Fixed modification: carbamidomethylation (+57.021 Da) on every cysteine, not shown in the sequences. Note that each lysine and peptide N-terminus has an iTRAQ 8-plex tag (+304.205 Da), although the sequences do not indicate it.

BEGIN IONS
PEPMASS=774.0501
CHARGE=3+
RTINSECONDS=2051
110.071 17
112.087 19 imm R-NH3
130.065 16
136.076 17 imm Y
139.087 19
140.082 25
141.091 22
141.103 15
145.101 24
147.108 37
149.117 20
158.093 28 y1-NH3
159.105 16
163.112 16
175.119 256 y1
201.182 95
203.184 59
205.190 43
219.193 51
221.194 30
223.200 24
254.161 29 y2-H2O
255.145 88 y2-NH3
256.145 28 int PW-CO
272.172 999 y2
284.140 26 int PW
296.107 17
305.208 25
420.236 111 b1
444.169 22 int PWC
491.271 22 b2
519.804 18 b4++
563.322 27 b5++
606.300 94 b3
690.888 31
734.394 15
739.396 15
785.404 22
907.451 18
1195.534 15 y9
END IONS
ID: DADKSPWCYTTDPR
How sure: high, 99%
Formula: C87[13C]14H154N26[15N]2O32S
Theoretical neutral mass: 2319.1415 Da
Cleavages seen: 7 of 13
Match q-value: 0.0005
Measured neutral mass: 2319.128 Da
Specificity: one end was not made by the enzyme
Residues whose order the peaks leave open: P6-D12

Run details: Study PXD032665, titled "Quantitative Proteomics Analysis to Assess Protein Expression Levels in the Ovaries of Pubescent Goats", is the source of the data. Sampled organism(s): Capra hircus. Recorded for this sample: strain: Anhui white goat; material: ovary; itraq mix: prepubertal and pubertal ovaries. Cleaved with trypsin. Spectra were acquired on Q Exactive HF.